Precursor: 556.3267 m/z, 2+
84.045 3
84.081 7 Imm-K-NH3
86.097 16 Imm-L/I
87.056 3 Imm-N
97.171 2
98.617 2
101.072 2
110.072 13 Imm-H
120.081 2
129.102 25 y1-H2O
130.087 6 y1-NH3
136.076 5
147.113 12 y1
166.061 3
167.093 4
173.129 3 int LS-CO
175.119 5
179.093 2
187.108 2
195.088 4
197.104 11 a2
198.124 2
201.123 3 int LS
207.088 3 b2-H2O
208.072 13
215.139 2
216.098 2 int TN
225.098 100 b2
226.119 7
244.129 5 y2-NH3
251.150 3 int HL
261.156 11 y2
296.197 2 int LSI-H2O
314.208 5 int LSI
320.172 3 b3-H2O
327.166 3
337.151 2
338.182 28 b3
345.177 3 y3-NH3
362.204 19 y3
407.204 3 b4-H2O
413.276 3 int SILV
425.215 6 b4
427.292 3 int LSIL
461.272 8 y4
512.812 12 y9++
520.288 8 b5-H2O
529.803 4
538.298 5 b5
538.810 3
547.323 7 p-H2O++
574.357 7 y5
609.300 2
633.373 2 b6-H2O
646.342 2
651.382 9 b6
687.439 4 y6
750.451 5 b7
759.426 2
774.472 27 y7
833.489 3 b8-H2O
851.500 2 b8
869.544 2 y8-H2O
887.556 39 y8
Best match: SHLSILVTNK
Confidence: 99%
Runners-up: nothing close
PTMs: none
Chemical formula: C49H86N14O15
Calculated monoisotopic mass: 1110.6397 Da
Error: -0.8 ppm
Share of listed intensity explained: 85%
Bond coverage: 9 of 9
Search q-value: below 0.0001
Precursor neutral mass: 1110.639 Da
Stretches of unproven order: none

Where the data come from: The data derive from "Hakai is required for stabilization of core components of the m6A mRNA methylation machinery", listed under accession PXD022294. The material is from Drosophila melanogaster. Sample conditions: strain: S2R+; material: cells; genotype: control knockdown (lacZ dsRNA). Protein digestion was performed with trypsin. The instrument was Q Exactive Plus, and the fragmentation method was HCD.